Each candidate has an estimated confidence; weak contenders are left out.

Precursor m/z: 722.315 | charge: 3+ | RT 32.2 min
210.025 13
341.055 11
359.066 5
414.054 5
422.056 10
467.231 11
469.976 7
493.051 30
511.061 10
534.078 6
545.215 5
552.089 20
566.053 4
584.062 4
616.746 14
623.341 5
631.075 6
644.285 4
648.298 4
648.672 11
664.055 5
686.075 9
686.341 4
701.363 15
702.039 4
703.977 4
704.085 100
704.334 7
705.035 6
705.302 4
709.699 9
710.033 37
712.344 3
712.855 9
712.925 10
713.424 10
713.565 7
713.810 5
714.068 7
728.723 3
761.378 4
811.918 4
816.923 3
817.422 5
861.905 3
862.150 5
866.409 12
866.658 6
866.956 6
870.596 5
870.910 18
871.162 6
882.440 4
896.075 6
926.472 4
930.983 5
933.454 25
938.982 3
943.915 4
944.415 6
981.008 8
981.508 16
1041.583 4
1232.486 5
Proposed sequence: MFAC(cam)NHEDVQPDIMC(cam)LGK
Match probability: 60%
Could also be: nothing close
Precursor neutral mass: 2163.923 Da
Peak identities:
mz,ion
467.231,y8++
616.746,b10++
933.454,y8
943.915,y16++
944.415,y16++ isotope
1232.486,b10

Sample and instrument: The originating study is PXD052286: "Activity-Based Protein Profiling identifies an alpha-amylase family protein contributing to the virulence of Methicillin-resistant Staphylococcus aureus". The sample comes from Staphylococcus aureus. Sample conditions: strain: USA300 JE2; material: cells; medium: tryptic soy agar with 100 mM MgCl2; time: 24 h growth; extract: streptavidin enrichment of probe-labelled proteins. Protein digestion was performed with trypsin. Mass spectrometer: LTQ Orbitrap. Fragmentation method: CID.